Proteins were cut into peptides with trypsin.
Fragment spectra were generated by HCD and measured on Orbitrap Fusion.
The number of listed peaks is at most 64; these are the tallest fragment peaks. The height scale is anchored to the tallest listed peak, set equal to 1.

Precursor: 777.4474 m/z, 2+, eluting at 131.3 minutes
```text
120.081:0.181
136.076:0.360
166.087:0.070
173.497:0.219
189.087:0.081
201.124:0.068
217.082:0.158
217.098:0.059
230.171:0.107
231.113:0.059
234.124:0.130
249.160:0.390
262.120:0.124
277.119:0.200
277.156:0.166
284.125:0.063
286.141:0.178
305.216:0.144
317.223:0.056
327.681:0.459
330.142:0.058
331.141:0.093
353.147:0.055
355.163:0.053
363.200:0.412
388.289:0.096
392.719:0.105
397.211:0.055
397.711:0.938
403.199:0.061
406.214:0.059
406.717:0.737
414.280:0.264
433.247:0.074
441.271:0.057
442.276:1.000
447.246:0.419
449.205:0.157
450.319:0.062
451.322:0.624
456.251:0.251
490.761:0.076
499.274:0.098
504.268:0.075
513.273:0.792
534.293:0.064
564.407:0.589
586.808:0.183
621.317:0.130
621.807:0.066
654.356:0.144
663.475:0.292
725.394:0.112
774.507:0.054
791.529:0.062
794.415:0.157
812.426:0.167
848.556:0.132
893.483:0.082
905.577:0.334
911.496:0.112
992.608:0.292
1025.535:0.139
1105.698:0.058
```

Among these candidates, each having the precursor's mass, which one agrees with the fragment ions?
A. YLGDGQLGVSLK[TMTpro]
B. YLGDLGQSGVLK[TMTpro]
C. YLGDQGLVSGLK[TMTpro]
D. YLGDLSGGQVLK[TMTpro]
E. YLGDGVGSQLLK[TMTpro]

The answer is D, YLGDLSGGQVLK[TMTpro].

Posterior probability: 99%
Labelled peaks:
- y1, 451.322
- y2, 564.407
- a2, 249.160
- imm(Y), 136.076
- y6, 905.577
- y3, 663.475
- y7, 992.608
- internal LGD, 286.141
- b2, 277.156
- b4, 449.205
- intact tag, 305.216
- y5, 848.556
- y4, 791.529
- y8, 1105.698
- internal SGGQ, 330.142
- y4-NH3, 774.507